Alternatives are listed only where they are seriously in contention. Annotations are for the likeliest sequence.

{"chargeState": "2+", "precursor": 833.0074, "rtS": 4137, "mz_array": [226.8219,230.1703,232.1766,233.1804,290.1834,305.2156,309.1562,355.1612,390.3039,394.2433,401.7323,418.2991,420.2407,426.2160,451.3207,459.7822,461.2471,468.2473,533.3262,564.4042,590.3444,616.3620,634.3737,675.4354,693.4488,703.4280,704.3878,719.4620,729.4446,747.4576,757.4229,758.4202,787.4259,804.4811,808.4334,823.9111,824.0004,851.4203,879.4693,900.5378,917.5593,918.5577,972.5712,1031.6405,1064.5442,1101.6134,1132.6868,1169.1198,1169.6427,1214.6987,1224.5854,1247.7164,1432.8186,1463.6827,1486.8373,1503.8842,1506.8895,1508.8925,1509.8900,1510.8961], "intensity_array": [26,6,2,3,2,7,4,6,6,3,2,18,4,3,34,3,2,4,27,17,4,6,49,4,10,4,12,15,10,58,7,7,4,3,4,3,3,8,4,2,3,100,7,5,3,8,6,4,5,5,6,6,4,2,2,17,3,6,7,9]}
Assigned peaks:
y1	451.3207
y2	564.4042
y3	693.4488
y5	918.5577
y5²⁺	459.7822
y6	1031.6405
y7	1132.6868
y8	1247.7164
b1	418.2991
b2	533.3262
b3	634.3737
b4	747.4576
b6	972.5712
b7	1101.6134
b8	1214.6987
y3-H2O	675.4354
y4-NH3	804.4811
b3-H2O	616.3620
b4-H2O	729.4446
a1	390.3039
a4	719.4620
p-H2O²⁺	824.0004
int PQE	355.1612
int IPQE	468.2473
tag ion	305.2156
Rank 1: (tmtpro)-IDTIPQEIK(tmtpro)
P(correct): 99%
Chemical formula: C63[13C]14H131N13[15N]4O22
Cleavages seen: 7 of 8
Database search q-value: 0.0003
Source protein: Outer membrane receptor for transport of vitamin B12, E colicins, and bacteriophage BF23 (btuB, Q6MHH3)
Residues: 141-149
Species: Bdellovibrio bacteriovorus
Measured neutral mass: 1664.000 Da

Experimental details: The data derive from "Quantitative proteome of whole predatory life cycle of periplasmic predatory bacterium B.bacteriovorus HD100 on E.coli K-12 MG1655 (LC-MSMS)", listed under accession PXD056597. The sample analysed here came from Bdellovibrio bacteriovorus HD100. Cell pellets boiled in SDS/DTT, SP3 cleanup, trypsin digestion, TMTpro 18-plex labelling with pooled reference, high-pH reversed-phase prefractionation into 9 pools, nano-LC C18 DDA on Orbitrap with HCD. Recorded for this sample: strain: HD100 and K-12 MG1655; material: cell pellet; genotype: wild type; medium: Ca/HEPES buffer. Digestion was done with trypsin. Recorded on Orbitrap Fusion Lumos.